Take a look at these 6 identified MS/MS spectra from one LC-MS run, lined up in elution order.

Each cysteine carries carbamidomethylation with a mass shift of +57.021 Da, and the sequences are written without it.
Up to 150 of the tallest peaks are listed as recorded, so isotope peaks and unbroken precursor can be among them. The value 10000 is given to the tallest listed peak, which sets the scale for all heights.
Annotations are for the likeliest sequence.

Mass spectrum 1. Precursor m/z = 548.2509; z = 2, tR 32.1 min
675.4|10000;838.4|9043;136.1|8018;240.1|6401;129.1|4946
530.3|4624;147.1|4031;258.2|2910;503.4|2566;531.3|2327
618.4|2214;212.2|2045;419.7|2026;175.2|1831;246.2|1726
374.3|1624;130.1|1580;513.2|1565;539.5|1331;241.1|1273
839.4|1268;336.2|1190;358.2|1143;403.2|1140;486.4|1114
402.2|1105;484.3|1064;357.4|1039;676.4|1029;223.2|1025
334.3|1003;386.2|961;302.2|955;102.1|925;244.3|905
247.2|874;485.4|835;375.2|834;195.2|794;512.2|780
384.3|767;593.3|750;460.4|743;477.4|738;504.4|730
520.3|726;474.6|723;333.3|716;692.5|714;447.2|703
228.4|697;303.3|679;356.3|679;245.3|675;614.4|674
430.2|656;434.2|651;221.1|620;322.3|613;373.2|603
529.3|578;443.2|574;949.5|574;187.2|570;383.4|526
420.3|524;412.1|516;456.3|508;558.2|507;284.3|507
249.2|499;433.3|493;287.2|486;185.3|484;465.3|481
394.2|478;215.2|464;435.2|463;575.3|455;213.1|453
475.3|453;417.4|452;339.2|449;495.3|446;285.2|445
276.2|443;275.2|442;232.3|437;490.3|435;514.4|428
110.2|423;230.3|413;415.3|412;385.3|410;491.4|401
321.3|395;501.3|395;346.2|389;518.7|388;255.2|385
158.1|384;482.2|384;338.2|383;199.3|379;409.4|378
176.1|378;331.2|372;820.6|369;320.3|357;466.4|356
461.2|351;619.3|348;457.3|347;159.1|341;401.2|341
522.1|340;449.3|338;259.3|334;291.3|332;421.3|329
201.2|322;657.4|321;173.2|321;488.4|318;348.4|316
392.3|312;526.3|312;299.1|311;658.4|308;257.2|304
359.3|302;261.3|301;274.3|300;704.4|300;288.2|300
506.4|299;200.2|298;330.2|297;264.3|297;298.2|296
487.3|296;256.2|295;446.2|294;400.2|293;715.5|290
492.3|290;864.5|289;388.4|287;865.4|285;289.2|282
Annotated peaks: 147.1 y1 +K, 246.2 y2 +V, 374.3 y3 +Q, 503.4 y4 +E, 618.4 y5 +D, 675.4 y6 +G, 838.4 y7 +Y, 419.7 y7^2+, 258.2 b2 +EQ, 593.3 b5 +YGD, 129.1 y1-18, 357.4 y3-17, 657.4 y6-18, 240.1 b2-18, 403.2 b3-18, 575.3 b5-18, 102.1 a1, 539.5 prec-18^2+, 136.1 imm. Y, 504.4 y4 isotope, 619.3 y5 isotope, 676.4 y6 isotope, 839.4 y7 isotope
Possible peptides:
1. EQYGDEQVK: 99%
Precursor error: -0.7 ppm

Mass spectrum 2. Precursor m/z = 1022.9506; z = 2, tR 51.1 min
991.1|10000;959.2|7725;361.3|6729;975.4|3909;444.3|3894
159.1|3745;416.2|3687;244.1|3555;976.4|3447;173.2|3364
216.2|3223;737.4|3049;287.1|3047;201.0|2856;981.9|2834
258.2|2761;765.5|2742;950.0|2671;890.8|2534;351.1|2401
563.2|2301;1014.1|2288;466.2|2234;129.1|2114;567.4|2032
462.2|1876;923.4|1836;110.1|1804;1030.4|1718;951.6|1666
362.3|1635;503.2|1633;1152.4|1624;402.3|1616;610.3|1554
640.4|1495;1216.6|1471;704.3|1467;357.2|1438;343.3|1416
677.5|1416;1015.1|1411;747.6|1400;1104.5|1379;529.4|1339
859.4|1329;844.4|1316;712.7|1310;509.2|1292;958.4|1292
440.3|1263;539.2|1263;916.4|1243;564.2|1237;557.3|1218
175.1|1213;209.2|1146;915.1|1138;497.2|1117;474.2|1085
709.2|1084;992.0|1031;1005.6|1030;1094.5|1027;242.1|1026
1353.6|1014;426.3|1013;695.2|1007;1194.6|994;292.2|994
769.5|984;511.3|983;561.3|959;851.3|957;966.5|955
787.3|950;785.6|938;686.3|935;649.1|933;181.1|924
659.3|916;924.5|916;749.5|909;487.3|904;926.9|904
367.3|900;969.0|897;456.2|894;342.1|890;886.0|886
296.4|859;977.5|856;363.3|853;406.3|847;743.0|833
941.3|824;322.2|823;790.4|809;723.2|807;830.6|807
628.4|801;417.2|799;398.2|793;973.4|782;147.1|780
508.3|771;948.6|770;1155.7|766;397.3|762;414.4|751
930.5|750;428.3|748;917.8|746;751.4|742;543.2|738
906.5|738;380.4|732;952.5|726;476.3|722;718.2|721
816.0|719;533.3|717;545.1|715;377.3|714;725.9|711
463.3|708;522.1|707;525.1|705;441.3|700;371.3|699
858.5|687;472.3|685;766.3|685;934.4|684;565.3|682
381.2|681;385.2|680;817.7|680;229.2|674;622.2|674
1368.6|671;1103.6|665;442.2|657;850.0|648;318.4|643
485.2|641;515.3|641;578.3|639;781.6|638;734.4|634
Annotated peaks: 147.1 y1 +K, 351.1 y3 +GM(ox), 466.2 y4 +D, 567.4 y5 +T, 704.3 y6 +H, 851.3 y7 +M(ox), 1094.5 y9 +NE, 201.0 b2 +TV, 258.2 b3 +G, 444.3 b4 +W, 557.3 b5 +I, 628.4 b6 +A, 765.5 b7 +H, 951.6 b8 +W, 1194.6 b10 +NE, 129.1 y1-18, 686.3 y6-18, 426.3 b4-18, 610.3 b6-18, 173.2 a2, 416.2 a4, 529.4 a5, 737.4 a7, 1014.1 prec-18^2+, 110.1 imm. H, 159.1 imm. W, 766.3 b7 isotope, 952.5 b8 isotope
Possible peptides:
1. TVGWIAHWNEM(ox)HTDGM(ox)K: 99%
Precursor error: -3.2 ppm

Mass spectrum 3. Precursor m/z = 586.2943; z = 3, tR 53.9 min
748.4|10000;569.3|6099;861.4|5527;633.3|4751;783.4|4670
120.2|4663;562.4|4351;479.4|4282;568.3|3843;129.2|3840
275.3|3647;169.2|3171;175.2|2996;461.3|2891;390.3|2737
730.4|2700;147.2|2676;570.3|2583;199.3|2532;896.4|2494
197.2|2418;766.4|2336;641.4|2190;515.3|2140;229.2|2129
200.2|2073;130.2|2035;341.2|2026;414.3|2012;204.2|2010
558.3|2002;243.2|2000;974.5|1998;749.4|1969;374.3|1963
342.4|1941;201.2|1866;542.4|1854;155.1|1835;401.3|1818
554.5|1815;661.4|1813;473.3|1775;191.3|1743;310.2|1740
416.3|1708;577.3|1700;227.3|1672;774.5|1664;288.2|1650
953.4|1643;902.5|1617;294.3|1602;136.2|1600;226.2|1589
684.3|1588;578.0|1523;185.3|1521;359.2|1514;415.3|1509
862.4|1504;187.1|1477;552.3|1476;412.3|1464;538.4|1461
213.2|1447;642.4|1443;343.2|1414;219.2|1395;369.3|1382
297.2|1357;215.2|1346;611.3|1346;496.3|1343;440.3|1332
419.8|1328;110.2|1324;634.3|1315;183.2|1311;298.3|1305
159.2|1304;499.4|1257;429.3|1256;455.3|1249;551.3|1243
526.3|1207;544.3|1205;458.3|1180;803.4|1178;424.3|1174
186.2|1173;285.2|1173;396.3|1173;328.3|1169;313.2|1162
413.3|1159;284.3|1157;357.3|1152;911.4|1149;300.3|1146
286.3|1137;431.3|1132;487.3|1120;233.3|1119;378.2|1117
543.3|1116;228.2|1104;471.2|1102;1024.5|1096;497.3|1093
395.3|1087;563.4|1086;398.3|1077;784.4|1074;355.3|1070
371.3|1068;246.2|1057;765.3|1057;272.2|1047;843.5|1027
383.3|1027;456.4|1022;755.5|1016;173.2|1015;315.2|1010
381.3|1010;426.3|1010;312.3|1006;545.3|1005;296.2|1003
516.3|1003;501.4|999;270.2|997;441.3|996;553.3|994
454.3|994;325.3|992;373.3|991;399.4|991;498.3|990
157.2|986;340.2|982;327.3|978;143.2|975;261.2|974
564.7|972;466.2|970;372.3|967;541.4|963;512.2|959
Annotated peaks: 147.2 y1 +K, 204.2 y2 +G, 275.3 y3 +A, 390.3 y4 +D, 461.3 y5 +A, 562.4 y6 +T, 633.3 y7 +A, 748.4 y8 +D, 861.4 y9 +L, 431.3 y9^2+, 974.5 y10 +I, 159.2 b2 +AS, 401.3 b4 +NQ, 458.3 b5 +G, 684.3 b7 +EP, 783.4 b8 +V, 896.4 b9 +I, 129.2 y1-18, 544.3 y6-18, 730.4 y8-18, 383.3 b4-18, 569.3 b6-18, 766.4 b8-17, 373.3 y4-17 or a4, 843.5 y17^2+ or y9-18, 563.4 y6 isotope, 634.3 y7 isotope, 749.4 y8 isotope, 784.4 b8 isotope, 862.4 y9 isotope
Possible peptides:
1. ASNQGEPVILDATADAGK: 99%
Precursor error: -1.6 ppm

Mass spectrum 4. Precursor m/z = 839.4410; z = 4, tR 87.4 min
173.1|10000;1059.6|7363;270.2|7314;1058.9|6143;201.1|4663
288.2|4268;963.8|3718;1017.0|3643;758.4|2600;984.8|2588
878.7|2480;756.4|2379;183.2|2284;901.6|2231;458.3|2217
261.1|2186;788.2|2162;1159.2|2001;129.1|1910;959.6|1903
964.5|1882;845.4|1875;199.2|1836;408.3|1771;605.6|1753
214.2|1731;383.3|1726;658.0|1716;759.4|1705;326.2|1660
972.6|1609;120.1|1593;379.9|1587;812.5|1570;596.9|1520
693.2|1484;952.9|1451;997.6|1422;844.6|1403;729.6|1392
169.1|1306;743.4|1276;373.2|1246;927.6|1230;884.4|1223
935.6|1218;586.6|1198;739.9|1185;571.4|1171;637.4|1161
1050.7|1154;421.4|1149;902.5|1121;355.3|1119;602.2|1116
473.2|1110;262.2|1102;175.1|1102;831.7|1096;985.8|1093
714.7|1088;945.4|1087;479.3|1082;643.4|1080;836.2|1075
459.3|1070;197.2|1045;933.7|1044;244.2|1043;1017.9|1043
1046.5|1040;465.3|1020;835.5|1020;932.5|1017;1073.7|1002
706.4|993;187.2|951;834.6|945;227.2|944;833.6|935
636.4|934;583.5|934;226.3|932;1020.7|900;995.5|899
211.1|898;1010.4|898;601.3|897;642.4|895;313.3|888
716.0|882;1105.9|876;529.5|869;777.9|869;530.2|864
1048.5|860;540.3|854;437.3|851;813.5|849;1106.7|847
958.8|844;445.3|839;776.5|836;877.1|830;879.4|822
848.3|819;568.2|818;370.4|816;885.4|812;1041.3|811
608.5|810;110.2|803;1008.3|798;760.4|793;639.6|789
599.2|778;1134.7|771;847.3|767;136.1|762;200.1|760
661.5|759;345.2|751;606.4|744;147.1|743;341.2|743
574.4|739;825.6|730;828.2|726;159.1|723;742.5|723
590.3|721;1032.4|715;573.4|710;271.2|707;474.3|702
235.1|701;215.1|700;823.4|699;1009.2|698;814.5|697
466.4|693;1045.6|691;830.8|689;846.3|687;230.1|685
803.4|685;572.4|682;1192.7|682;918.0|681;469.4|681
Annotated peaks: 175.1 y1 +R, 458.3 y4 +PVS, 571.4 y5 +L, 884.4 y8 +ANK, 997.6 y9 +L, 1134.7 y10 +H, 742.5 y13^2+ +VLH, 878.7 y16^2+ +SNA, 963.8 y18^2+ +GL, 1105.9 y21^2+ +GNL, 214.2 b2 +VN, 270.2 b5^2+ +PID, 110.2 imm. H, 120.1 imm. F, 885.4 y8 isotope
Possible peptides:
1. VNPIDFENSEGNLGLSNAVLHHLANKLPVSR: 90%
Precursor error: -3.9 ppm

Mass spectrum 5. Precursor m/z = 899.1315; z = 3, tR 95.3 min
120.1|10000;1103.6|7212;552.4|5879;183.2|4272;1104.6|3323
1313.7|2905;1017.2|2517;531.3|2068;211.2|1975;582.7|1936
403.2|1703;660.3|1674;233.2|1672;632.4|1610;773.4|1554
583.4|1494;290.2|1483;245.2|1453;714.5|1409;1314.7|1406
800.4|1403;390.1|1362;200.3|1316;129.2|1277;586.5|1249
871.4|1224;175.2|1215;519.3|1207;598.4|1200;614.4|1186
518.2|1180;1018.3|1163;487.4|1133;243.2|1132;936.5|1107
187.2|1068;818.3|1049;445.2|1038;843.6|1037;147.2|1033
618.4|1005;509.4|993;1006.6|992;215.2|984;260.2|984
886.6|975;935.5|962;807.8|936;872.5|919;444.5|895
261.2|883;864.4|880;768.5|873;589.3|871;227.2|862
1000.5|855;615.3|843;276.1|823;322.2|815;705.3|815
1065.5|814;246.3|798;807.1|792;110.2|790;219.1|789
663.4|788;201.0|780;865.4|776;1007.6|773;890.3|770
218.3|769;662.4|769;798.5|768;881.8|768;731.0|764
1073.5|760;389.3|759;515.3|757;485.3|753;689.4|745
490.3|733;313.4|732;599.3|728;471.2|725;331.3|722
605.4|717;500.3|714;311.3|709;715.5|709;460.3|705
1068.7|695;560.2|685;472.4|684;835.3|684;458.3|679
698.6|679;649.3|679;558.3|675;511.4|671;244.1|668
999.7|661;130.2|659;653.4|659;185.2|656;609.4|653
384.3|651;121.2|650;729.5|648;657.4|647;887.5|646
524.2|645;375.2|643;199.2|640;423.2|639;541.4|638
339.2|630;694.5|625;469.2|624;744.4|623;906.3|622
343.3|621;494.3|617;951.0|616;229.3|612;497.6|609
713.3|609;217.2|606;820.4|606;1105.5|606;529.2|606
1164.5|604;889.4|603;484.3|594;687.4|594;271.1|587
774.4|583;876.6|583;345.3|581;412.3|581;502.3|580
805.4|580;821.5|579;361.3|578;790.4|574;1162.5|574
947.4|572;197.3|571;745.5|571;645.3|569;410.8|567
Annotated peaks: 147.2 y1 +K, 331.3 y3 +LA, 444.5 y4 +L, 515.3 y5 +A, 586.5 y6 +A, 714.5 y7 +Q, 843.6 y8 +E, 1006.6 y9 +Y, 1103.6 y10 +P, 552.4 y10^2+, 1313.7 y12 +PI, 657.4 y12^2+, 731.0 y13^2+ +F, 290.2 b3 +AAM(ox), 403.2 b4 +L, 531.3 b5 +Q, 632.4 b6 +T, 689.4 b7 +G, 818.3 b8 +E, 889.4 b9 +A, 1164.5 b11 +QF, 618.4 b12^2+ +A, 614.4 b6-18, 800.4 b8-18, 871.4 b9-18, 120.1 imm. F, 715.5 y7 isotope, 1007.6 y9 isotope, 1104.6 y10 isotope, 1314.7 y12 isotope
Possible peptides:
1. AAM(ox)LQTGEAQFAFPIPYEQAALLAK: 99%
Precursor error: -0.0 ppm

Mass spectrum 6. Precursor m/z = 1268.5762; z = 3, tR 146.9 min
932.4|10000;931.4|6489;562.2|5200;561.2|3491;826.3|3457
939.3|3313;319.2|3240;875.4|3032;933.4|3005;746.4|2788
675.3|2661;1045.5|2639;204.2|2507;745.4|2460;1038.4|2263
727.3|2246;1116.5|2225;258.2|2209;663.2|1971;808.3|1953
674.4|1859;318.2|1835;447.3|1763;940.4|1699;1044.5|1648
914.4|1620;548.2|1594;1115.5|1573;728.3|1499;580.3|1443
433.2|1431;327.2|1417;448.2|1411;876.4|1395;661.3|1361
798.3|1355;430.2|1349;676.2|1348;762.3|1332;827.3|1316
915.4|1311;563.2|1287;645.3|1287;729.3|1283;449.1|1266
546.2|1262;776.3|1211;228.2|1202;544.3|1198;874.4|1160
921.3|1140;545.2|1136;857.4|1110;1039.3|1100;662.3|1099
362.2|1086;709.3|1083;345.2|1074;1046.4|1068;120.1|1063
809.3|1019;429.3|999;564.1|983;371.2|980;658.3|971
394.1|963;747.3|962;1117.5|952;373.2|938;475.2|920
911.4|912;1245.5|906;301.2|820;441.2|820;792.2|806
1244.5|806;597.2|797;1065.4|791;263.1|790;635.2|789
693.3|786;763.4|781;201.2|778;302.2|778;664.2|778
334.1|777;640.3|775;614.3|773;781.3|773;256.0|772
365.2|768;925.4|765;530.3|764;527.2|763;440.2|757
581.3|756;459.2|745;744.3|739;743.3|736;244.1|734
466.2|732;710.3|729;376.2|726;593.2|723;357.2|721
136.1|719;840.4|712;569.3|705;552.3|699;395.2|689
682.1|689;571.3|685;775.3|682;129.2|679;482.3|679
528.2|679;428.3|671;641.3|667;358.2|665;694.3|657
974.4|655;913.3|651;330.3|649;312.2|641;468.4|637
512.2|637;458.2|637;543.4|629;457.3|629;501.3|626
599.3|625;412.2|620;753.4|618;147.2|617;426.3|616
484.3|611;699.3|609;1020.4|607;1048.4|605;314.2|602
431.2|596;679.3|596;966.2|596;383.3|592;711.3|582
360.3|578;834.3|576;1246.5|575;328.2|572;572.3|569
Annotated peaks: 147.2 y1 +K, 204.2 y2 +G, 318.2 y3 +N, 447.3 y4 +E, 561.2 y5 +N, 674.4 y6 +L, 745.4 y7 +A, 373.2 y7^2+, 874.4 y8 +E, 931.4 y9 +G, 1044.5 y10 +I, 1115.5 y11 +A, 1244.5 y12 +E, 394.1 b3 +YDD, 580.3 b5 +AD, 727.3 b6 +M(ox), 826.3 b7 +V, 939.3 b8 +I, 1038.4 b9 +V, 301.2 y3-17, 430.2 y4-17, 857.4 y8-17, 914.4 y9-17, 562.2 b5-18, 808.3 b7-18, 921.3 b8-18, 1020.4 b9-18, 798.3 a7, 911.4 a8, 120.1 imm. F, 563.2 b5-18 isotope, 809.3 b7-18 isotope, 827.3 b7 isotope, 940.4 b8 isotope, 1039.3 b9 isotope
Possible peptides:
1. YDDADM(ox)VIVNTCGFIDSAVQESLEAIGEALNENGK: 99%
Precursor error: -3.2 ppm

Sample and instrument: Cells pelleted, boiled in SDS buffer, separated on 12% SDS-PAGE, each lane cut into six slices, reduced (TCEP), alkylated (iodoacetamide), trypsin digested in gel; HPLC-ESI-MS/MS on Orbitrap Fusion Lumos. Recorded for this sample: organism: Salmonella enterica serovar Typhimurium; material: cells; medium: M9CA medium with glucose. Proteolysis was carried out with trypsin. Which instrument? Orbitrap Fusion Lumos. The fragment scans are low resolution (about ±0.5 m/z).